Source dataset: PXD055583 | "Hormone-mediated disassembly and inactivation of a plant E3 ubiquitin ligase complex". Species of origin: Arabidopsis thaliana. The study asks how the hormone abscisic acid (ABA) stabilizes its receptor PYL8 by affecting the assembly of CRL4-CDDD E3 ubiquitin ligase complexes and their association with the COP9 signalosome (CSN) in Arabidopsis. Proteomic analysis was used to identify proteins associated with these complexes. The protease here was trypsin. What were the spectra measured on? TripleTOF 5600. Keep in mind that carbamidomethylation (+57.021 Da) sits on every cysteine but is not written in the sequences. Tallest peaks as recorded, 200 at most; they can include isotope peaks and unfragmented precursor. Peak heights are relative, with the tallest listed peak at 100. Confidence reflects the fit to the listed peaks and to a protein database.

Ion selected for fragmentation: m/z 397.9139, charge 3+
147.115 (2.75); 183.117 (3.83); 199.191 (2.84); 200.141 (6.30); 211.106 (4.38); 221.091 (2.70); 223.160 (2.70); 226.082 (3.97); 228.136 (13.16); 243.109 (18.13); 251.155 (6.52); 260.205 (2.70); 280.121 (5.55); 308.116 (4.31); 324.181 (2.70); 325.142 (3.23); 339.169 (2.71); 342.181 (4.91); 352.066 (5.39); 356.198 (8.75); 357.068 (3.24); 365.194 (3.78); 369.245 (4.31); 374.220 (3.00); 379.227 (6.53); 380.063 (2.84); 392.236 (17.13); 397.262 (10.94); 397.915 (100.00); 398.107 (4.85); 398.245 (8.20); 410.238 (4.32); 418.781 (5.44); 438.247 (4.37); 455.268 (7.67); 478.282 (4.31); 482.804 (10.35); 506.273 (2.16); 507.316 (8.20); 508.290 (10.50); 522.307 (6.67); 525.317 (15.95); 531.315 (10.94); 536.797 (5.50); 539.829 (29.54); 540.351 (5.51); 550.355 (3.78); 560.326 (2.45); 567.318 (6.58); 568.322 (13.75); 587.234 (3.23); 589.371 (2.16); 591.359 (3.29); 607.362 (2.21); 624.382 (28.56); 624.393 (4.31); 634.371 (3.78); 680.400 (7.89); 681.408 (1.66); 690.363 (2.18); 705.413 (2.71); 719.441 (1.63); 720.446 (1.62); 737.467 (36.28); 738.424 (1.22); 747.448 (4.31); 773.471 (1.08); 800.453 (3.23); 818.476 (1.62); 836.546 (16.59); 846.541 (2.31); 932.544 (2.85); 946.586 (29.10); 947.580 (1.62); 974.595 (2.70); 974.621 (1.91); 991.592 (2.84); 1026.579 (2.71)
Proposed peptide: LNQVLVQHIK
Probability correct: 99%
Next best: none in contention
Molecular formula: C54H94N16O14 | Theoretical neutral mass: 1190.7135 Da | Precursor error: +5.3 ppm | Cleavages seen: 8 of 9 | Measured neutral mass: 1190.720 Da | Order taken from the database: Q7-H8
Peak labels:
m/z 147.115: y(1) +K
m/z 525.317: y(4) +QHI
m/z 624.382: y(5) +V
m/z 737.467: y(6) +L
m/z 369.245: y(6)(2+)
m/z 836.546: y(7) +V
m/z 418.781: y(7)(2+)
m/z 482.804: y(8)(2+) +Q
m/z 539.829: y(9)(2+) +N
m/z 228.136: b(2) +LN
m/z 356.198: b(3) +Q
m/z 455.268: b(4) +V
m/z 932.544: b(8)
m/z 508.290: y(4)-NH3
m/z 607.362: y(5)-NH3
m/z 531.315: y(9)-NH3(2+)
m/z 211.106: b(2)-NH3
m/z 339.169: b(3)-NH3
m/z 438.247: b(4)-NH3
m/z 200.141: a(2)
m/z 392.236: p-NH3(3+)
m/z 397.915: p(3+)
m/z 223.160: int HI-CO
m/z 251.155: int HI
m/z 342.181: int NQV
m/z 478.282: int LVQH